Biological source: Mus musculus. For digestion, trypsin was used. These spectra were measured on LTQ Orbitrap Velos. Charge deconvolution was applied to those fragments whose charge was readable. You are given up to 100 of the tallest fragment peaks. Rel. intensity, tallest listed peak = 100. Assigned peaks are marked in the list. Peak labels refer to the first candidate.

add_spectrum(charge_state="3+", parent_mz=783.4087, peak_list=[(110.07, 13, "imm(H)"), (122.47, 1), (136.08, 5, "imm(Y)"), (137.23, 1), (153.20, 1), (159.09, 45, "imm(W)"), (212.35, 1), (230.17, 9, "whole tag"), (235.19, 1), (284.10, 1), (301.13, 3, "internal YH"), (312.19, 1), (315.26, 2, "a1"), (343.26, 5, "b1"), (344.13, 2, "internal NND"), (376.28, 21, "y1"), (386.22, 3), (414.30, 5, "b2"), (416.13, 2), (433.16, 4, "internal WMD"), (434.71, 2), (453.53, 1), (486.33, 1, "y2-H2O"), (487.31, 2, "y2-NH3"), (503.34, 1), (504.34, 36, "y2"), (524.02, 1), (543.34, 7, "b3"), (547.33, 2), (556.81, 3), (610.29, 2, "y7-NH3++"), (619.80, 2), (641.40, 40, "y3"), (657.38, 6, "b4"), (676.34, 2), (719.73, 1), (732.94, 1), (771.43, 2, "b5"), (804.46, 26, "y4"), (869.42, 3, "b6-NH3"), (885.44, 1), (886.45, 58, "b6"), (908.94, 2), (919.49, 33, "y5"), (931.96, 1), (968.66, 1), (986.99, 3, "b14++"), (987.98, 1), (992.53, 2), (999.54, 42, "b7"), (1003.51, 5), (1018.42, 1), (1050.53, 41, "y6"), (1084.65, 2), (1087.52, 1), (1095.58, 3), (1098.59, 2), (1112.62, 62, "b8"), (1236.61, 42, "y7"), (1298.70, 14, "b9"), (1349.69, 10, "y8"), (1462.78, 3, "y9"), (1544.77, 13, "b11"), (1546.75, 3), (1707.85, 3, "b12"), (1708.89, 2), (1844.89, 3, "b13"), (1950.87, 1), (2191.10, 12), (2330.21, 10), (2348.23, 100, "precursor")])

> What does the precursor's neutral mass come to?
Using (m/z − 1.00728) × 3, the mass is 2347.204 Da.

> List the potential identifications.
(+229.16)-IAENNDLLWMDYHQK(+229.16) [99%]

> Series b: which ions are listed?
b1, b2, b3, b4, b5, b6, b7, b8, b9, b11, b12, b13 and b14.

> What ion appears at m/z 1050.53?
The annotation at m/z 1050.53 is y6, which stands for the last 6 residues (MDYHQK), charge 1+.

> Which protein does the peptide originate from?
Myc box-dependent-interacting protein 1 (Bin1, O08539), residues 103 to 117.

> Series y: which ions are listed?
y1, y2, y3, y4, y5, y6, y7, y8 and y9.